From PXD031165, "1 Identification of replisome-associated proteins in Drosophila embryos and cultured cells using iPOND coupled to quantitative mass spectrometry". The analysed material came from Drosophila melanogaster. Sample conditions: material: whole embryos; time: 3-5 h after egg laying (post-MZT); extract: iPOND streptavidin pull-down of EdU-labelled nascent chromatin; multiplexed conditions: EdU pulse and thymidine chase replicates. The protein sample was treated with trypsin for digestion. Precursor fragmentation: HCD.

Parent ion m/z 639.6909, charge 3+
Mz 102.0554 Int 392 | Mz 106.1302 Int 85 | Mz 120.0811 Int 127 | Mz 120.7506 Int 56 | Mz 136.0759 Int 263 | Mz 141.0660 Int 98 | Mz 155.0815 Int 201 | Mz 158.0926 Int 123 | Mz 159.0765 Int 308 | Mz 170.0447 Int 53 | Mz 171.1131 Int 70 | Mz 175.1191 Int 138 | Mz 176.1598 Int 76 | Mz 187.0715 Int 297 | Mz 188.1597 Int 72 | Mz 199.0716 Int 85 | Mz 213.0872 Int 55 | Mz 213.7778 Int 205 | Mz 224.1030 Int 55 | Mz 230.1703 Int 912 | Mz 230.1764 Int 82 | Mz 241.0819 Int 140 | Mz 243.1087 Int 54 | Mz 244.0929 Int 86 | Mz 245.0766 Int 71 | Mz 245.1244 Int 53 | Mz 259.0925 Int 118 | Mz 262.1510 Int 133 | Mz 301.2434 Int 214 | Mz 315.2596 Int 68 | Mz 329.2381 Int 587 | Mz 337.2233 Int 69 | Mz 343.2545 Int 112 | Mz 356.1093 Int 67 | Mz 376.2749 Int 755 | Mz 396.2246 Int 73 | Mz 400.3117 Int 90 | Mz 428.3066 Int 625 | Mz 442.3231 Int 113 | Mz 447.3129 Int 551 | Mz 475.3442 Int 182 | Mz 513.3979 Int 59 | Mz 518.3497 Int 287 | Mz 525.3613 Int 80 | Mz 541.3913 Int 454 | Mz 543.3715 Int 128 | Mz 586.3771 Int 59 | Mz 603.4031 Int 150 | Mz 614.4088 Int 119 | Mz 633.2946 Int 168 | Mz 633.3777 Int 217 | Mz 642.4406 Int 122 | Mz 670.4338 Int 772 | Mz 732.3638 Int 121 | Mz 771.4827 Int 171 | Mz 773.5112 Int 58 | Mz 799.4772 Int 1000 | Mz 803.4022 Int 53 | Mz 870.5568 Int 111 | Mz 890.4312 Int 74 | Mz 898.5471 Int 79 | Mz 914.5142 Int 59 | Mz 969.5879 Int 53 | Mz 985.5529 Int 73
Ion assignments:
102.0554	imm. E
159.0765	int GE-CO
171.1131	int VA
187.0715	int GE
230.1703	tag ion
241.0819	int EE-H2O
245.0766	int ED
259.0925	int EE
301.2434	a1+
329.2381	b1+
376.2749	y1+
400.3117	a2+
428.3066	b2+
447.3129	y2+
513.3979	a3+
518.3497	y3+
541.3913	b3+
633.3777	y4+
642.4406	a4+
670.4338	b4+
771.4827	a5+
799.4772	b5+
898.5471	b6+
969.5879	b7+
Leading candidate: [TMT6plex]-VVIEEVAGEEDAAK[TMT6plex] (almost certain, 99%)
Mods: a TMT 6/10/11-plex tag on the N-terminus and a TMT 6/10/11-plex tag on K14
Monoisotopic mass: 1916.0508 Da
Bonds covered: 11 of 13
Protein's organism: Drosophila melanogaster
Residues whose order the peaks leave open: G8-E10